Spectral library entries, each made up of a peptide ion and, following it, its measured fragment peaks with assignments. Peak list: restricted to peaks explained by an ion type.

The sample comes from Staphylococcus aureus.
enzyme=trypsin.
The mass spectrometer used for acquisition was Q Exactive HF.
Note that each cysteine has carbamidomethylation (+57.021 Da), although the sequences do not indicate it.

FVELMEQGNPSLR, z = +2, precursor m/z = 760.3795
120.081  908 imm. F
175.119  388 y1
186.088  90 QG internal
201.124  96 SL internal
215.139  179 EL-CO internal
219.149  999 a2
229.118  170 VE internal
243.134  168 EL internal
247.144  634 b2
261.090  91 ME internal
376.187  407 b3
455.262  185 y4-NH3
472.288  379 y4
643.352  377 y6
754.385  100 y7-NH3
771.411  366 y7
882.441  89 y8-H2O
900.453  520 y8
1031.494  528 y9
1144.578  292 y10
1273.621  246 y11
Certainty: 99%